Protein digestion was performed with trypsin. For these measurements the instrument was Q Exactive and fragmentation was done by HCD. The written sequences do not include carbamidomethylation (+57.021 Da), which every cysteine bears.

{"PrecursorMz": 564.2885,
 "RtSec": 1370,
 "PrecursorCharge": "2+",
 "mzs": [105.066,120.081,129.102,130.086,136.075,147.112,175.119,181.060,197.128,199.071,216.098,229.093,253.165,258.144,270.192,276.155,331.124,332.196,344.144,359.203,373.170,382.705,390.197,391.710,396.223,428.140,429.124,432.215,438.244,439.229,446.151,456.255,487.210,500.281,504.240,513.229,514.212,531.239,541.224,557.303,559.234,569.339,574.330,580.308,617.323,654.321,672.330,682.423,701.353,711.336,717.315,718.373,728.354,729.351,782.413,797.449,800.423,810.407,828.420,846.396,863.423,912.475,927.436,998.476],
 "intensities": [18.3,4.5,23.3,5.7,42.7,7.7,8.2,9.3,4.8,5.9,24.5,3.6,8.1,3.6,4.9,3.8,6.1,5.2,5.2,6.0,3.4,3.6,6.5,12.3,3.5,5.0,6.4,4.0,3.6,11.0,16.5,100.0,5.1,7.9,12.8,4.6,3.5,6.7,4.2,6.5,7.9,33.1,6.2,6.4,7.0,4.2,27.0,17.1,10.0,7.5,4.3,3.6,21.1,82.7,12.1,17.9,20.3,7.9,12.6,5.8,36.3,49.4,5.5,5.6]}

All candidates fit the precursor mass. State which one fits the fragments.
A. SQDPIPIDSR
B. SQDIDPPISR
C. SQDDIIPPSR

Option: C; peptide: SQDDIIPPSR.

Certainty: confident
Fragment assignments: y1 175.119; b2-NH3 199.071; b2 216.098; b3 331.124; int. DDI 344.144; y3 359.203; b4-H2O 428.140; b4-NH3 429.124; y4-H2O 438.244; y4-NH3 439.229; b4 446.151; y4 456.255; a5 531.239; b5-H2O 541.224; b5 559.234; y5 569.339; y6 682.423; y7 797.449; y8 912.475